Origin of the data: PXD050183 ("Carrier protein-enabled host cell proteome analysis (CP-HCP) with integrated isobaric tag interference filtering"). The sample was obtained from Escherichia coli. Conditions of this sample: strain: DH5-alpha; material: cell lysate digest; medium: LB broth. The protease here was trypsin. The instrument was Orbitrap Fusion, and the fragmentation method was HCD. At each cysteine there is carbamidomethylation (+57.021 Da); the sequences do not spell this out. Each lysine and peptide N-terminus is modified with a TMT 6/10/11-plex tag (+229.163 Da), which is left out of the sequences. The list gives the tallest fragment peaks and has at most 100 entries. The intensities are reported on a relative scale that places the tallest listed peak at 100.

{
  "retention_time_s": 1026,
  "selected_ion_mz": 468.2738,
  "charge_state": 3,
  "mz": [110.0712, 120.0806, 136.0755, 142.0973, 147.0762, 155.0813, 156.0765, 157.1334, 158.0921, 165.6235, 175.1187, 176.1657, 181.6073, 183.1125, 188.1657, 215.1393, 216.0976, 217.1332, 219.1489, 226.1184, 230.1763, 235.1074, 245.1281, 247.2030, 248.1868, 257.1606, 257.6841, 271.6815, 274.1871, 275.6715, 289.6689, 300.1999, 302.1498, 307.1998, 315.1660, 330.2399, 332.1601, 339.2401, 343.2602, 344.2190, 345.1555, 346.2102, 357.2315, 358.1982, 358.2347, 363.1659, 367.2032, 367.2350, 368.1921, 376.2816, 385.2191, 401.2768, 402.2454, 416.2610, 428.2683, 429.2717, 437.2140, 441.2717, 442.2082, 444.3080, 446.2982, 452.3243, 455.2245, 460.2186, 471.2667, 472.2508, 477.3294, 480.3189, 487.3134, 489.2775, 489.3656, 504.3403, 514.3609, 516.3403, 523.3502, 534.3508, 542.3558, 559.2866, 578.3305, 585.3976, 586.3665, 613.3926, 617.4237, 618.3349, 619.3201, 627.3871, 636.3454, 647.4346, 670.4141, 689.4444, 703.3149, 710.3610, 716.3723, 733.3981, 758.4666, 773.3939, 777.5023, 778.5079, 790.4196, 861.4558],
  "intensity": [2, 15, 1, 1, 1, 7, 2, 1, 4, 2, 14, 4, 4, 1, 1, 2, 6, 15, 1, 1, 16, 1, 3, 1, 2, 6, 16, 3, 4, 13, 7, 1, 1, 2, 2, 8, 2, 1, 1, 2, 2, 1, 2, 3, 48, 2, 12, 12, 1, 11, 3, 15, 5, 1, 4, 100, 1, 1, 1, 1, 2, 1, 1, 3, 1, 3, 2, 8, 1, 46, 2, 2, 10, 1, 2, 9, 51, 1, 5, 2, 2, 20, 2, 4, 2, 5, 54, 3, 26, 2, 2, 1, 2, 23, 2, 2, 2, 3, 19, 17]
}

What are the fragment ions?
175.1187 -> y1, 274.1871 -> y2, 402.2454 -> y3, 489.2775 -> y4, 636.3454 -> y5, 733.3981 -> y6, 367.2032 -> y6++, 790.4196 -> y7, 861.4558 -> y8, 613.3926 -> b4, 670.4141 -> b5, 158.0921 -> y1-NH3, 257.1606 -> y2-NH3, 385.2191 -> y3-NH3, 471.2667 -> y4-H2O, 472.2508 -> y4-NH3, 618.3349 -> y5-H2O, 619.3201 -> y5-NH3, 716.3723 -> y6-NH3, 358.1982 -> y6-H2O++, 773.3939 -> y7-NH3, 155.0813 -> internal GP, 216.0976 -> internal SQ, 217.1332 -> internal PF-CO, 226.1184 -> internal AGP, 235.1074 -> internal FS, 245.1281 -> internal PF, 302.1498 -> internal GPF, 315.1660 -> internal SQV, 332.1601 -> internal PFS, 345.1555 -> internal FSQ-H2O, 363.1659 -> internal FSQ, 460.2186 -> internal PFSQ, 559.2866 -> internal PFSQV, 120.0806 -> Imm-F

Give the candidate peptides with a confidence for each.
* QAIAGPFSQVR - 99%